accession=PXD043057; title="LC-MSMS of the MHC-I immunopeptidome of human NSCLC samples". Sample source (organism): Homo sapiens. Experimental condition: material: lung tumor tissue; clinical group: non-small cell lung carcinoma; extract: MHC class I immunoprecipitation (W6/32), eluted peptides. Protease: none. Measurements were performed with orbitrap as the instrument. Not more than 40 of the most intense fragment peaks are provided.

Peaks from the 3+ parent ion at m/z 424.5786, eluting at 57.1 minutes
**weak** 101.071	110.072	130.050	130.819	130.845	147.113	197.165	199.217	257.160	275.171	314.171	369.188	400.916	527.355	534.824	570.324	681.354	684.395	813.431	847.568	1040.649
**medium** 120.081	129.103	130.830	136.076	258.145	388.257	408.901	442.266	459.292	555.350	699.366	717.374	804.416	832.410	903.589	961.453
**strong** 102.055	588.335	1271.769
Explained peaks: Q immonium (101.071), E immonium (102.055), y1-H2O+ (129.103), y1+ (147.113), y2-H2O+ (257.160), y2-NH3+ (258.145), y2+ (275.171), int LAE (314.171), y3+ (388.257), b4+ (442.266), y4+ (459.292), a5+ (527.355), b5+ (555.350), y5-H2O+ (570.324), y5+ (588.335), b6+ (684.395), y6-H2O+ (699.366), y6+ (717.374), b7+ (813.431)
Rank 1: KLAELEEALQK
How sure: 99%
Modifications: none
Chemical formula: C56H98N14O19
Calculated mass: 1270.7133 Da
Matched intensity: 48%
Bond coverage: 7 of 10
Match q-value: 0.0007